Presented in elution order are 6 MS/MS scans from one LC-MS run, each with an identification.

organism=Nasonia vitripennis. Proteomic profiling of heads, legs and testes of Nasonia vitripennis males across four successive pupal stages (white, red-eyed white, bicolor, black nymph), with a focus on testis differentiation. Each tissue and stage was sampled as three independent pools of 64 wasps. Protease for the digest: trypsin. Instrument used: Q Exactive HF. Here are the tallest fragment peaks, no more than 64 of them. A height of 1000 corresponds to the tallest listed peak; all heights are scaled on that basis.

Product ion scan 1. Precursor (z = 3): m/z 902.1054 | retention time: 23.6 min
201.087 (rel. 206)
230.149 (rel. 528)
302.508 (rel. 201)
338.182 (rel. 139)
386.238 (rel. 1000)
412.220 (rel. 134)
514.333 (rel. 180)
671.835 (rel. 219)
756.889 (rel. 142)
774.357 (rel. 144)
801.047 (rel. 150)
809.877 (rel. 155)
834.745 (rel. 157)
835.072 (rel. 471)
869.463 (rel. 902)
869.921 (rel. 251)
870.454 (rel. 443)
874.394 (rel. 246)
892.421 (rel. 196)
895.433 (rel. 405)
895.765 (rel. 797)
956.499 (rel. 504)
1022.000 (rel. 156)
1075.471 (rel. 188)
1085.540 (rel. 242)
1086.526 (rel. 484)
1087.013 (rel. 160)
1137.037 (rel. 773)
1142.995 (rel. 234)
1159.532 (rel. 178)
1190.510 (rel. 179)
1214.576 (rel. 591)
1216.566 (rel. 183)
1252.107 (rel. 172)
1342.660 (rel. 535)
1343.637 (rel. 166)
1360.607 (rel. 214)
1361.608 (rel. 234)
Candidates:
1) AETKTENSVDDAVKEESPEEKPAAK via the M+2 peak	99%
Mods: none; Theoretical neutral mass: 2701.2930 Da; Protein match: Uncharacterized protein (100116625, A0A7M7G319); Protein positions: 6-30
Peak annotations: 201.087 b2, 230.149 TK internal, 386.238 y4, 412.220 b4-H2O, 514.333 y5, 671.835 y12^2+, 756.889 y14^2+, 774.357 b7, 834.745 y23^3+, 869.463 y8, 895.433 prec-H2O^3+, 895.765 prec-NH3^3+, 956.499 y9, 1022.000 y19^2+, 1075.471 b10, 1085.540 y10, 1086.526 y20^2+, 1137.037 y21^2+, 1190.510 b11, 1214.576 y11, 1342.660 y12, 1360.607 b13, 1361.608 b13 isotope

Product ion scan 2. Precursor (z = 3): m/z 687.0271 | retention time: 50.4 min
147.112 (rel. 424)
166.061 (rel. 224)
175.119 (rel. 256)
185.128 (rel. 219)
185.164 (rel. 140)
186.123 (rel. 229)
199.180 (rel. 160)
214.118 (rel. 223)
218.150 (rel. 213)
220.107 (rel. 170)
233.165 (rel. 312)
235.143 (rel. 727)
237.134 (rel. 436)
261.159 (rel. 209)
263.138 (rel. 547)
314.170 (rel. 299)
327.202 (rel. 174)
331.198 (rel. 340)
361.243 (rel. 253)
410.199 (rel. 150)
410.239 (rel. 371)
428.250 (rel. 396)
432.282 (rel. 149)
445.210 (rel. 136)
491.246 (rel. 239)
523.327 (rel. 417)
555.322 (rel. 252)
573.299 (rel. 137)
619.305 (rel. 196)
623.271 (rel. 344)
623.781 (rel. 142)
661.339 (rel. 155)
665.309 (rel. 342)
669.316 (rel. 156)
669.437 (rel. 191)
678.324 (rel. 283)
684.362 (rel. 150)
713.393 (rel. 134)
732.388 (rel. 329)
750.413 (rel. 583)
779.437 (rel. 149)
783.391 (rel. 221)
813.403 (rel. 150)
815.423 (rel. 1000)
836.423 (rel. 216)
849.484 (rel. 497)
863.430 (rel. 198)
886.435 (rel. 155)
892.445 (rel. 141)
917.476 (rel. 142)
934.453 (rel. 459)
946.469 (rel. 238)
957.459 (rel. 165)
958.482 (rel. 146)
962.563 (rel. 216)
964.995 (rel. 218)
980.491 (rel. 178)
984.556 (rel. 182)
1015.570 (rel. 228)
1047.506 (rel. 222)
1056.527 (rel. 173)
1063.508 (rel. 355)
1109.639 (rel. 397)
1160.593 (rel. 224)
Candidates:
1) KPLDKGQNIEAMLQSADAK via the M+2 peak	90%
2) KPLDKGQN(deam)IEAMLQSADAK via the M+1 peak	5%
Either deamidation, or the instrument picked a heavier isotope.
Mods: none; Theoretical neutral mass: 2056.0623 Da
Peak annotations for the leading candidate: 147.112 y1, 218.150 y2, 491.246 y5, 619.305 y6, 732.388 y7, 750.413 b7-NH3, 863.430 y8, 964.995 y18^2+, 1063.508 y10

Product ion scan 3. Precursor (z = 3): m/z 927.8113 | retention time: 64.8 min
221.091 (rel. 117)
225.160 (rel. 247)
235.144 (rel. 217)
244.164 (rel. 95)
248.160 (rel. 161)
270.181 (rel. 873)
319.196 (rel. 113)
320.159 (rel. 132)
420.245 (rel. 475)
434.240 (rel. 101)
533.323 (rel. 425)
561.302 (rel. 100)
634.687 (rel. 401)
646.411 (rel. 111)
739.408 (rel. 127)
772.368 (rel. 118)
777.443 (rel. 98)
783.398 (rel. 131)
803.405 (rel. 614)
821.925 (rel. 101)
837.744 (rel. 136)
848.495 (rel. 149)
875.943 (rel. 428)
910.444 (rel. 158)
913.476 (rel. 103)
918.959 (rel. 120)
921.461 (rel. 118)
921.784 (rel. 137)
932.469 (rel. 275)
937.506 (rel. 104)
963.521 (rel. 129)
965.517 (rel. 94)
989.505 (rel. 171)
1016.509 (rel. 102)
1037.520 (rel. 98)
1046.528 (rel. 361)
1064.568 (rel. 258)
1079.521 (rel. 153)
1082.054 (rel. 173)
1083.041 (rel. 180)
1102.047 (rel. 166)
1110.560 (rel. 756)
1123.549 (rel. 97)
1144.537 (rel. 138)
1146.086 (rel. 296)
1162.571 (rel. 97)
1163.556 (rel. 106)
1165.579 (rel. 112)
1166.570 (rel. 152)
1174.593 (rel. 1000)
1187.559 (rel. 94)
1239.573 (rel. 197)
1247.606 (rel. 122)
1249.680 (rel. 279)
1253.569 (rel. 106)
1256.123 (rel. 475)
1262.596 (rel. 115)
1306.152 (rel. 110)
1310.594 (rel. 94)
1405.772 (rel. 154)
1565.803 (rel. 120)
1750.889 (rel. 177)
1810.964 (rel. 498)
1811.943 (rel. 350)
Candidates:
1) GIVYGAGANNLGQC(cam)GVGKTDAMIITATK via the M+1 peak	99%
Mods: carbamidomethylation on C14; Theoretical neutral mass: 2779.3997 Da; Protein match: Protein RCC2 homolog (100119107, A0A7M7QRQ6); Protein positions: 189-216
Peak annotations: 221.091 YG internal, 248.160 y2, 270.181 b3, 319.196 y3, 320.159 VYG internal, 420.245 y4, 533.323 y5, 561.302 b6, 646.411 y6, 777.443 y7, 783.398 y15^2+, 803.405 b9, 837.744 y25^3+, 848.495 y8, 875.943 y17^2+, 921.461 prec-H2O^3+, 921.784 prec-NH3^3+, 963.521 y9, 989.505 y19^2+, 1037.520 y20-H2O^2+, 1046.528 y20^2+, 1064.568 y10, 1082.054 y21^2+, 1102.047 y22-NH3^2+, 1110.560 y22^2+, 1146.086 y23^2+, 1165.579 y24-H2O^2+, 1174.593 y24^2+, 1247.606 y25-NH3^2+, 1249.680 y12, 1256.123 y25^2+, 1405.772 y14, 1565.803 y15, 1750.889 y17

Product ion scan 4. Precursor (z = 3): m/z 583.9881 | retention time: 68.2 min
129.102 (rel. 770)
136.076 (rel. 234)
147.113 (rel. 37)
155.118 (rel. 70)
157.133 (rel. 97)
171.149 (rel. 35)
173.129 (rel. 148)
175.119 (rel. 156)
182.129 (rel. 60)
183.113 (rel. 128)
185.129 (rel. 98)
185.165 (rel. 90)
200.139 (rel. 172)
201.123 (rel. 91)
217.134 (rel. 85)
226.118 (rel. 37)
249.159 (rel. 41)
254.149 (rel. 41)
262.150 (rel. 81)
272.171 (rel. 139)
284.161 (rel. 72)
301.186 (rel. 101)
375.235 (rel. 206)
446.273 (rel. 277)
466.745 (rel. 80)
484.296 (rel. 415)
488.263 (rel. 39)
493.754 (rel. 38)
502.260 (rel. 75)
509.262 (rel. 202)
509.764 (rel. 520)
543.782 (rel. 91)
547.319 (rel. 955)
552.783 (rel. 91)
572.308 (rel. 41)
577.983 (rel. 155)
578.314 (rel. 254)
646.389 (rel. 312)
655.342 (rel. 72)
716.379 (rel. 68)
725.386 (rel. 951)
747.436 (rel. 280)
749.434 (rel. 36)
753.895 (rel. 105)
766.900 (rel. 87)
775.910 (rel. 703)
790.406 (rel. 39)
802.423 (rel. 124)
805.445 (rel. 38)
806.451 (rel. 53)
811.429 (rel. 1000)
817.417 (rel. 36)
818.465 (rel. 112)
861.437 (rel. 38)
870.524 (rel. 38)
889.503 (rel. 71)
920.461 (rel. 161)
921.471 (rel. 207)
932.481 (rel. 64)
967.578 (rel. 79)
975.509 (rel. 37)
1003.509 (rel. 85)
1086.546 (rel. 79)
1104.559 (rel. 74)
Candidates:
1) KATPQEIAAATVTALSR, carrying a sodium ion in place of a proton (+21.982 Da) at an undetermined site	90%
Protein match: Fructose-bisphosphate aldolase (100118253, A0A7M7Q3V4); Protein positions: 245-261
Peak annotations: 157.133 IA-CO internal, 173.129 TV-CO internal, 175.119 y1, 182.129 b2-H2O, 183.113 b2-NH3, 185.129 IA internal, 200.139 b2, 201.123 TV internal, 226.118 PQ internal, 262.150 y2, 284.161 b3-NH3, 301.186 b3, 375.235 y3, 446.273 y4, 466.745 b9^2+, 493.754 b10-NH3^2+, 502.260 b10^2+, 543.782 b11-H2O^2+, 547.319 y5, 552.783 b11^2+, 577.983 prec-H2O^3+, 578.314 prec-NH3^3+, 646.389 y6, 716.379 y14-H2O^2+, 725.386 y14^2+, 747.436 y7, 766.900 y15-H2O^2+, 775.910 y15^2+, 790.406 b7, 802.423 y16-H2O^2+, 811.429 y16^2+, 818.465 y8, 861.437 b8, 889.503 y9, 932.481 b9, 1003.509 b10, 1086.546 b11-H2O, 1104.559 b11

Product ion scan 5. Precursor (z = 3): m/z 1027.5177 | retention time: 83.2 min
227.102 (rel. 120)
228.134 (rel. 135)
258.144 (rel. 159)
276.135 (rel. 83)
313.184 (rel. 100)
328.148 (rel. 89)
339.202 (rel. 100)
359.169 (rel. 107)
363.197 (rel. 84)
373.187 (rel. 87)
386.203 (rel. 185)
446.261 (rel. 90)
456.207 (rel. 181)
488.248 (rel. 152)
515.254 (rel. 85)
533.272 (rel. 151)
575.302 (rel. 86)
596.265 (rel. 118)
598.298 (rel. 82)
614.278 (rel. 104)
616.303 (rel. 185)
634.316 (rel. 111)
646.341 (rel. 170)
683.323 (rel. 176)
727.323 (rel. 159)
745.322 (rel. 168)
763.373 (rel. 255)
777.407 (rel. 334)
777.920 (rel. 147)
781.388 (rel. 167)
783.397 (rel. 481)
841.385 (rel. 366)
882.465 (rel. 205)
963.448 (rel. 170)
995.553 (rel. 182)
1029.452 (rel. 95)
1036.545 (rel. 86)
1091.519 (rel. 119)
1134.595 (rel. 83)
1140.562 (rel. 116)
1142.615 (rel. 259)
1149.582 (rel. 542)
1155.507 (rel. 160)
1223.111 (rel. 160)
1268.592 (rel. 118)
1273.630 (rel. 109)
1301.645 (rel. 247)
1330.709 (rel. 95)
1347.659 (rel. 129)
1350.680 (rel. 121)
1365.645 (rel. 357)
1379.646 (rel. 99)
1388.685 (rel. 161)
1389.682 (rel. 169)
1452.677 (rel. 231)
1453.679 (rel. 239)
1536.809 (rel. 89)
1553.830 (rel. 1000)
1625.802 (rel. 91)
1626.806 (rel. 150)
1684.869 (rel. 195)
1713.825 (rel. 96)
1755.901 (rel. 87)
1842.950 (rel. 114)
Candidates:
1) TGVQFTFPETQSAMPNSLFLVHAEIEGK via the M+2 peak	99%
Mods: none; Theoretical neutral mass: 3077.5168 Da
Peak annotations: 227.102 PE internal, 228.134 VQ internal, 258.144 b3, 276.135 QF internal, 328.148 PET internal, 386.203 b4, 446.261 y4, 456.207 PETQ internal, 515.254 b5-H2O, 533.272 b5, 575.302 y5, 614.278 PETQSA internal, 616.303 b6-H2O, 634.316 b6, 646.341 y6, 763.373 b7-H2O, 777.407 y14^2+, 781.388 b7, 783.397 y7, 882.465 y8, 995.553 y9, 1140.562 y21-H2O^2+, 1142.615 y10, 1149.582 y21^2+, 1223.111 y22^2+, 1273.630 y23^2+, 1536.809 y14-NH3, 1553.830 y14, 1684.869 y15, 1755.901 y16, 1842.950 y17

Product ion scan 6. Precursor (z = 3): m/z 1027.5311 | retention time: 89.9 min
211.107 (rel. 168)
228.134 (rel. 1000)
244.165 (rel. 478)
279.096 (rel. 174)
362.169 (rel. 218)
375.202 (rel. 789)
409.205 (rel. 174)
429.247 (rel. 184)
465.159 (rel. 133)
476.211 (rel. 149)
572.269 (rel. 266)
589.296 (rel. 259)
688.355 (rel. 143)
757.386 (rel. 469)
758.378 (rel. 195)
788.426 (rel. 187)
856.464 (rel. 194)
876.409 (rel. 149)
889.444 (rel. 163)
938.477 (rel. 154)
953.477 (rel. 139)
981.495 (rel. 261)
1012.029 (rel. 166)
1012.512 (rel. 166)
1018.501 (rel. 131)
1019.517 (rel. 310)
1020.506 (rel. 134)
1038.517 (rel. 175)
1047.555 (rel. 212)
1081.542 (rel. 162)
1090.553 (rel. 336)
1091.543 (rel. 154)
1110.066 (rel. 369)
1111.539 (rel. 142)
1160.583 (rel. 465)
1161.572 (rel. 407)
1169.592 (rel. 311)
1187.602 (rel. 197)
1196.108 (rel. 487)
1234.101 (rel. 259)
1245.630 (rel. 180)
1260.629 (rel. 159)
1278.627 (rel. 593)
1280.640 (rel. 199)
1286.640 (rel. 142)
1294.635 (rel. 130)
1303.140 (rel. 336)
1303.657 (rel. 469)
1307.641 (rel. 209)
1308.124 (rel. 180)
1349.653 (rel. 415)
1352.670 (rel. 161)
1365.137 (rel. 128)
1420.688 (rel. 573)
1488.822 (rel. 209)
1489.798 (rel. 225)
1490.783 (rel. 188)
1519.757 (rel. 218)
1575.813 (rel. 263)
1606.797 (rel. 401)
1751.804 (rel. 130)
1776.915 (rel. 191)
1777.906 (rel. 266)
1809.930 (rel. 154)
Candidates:
1) LNFVDVATGSLGQGLSVAAGMAYVGKYFDK via the M+2 peak	99%
Mods: none; Theoretical neutral mass: 3077.5532 Da; Protein match: transketolase (100115215, A0A7M7G1J0); Protein positions: 115-144
Peak annotations: 211.107 b2-NH3, 228.134 b2, 362.169 FVD internal, 375.202 b3, 409.205 y3, 476.211 NFVD internal, 572.269 y4, 589.296 b5, 688.355 b6, 757.386 y6, 856.464 y7, 981.495 y19^2+, 1019.517 y8, 1081.542 y21^2+, 1090.553 y9, 1110.066 y22^2+, 1160.583 y23^2+, 1187.602 y24-NH3^2+, 1196.108 y24^2+, 1245.630 y25^2+, 1260.629 y11-H2O, 1278.627 y11, 1294.635 y26-NH3^2+, 1303.140 y26^2+, 1349.653 y12, 1352.670 y27^2+, 1420.688 y13, 1519.757 y14, 1606.797 y15, 1776.915 y17, 1777.906 y17 isotope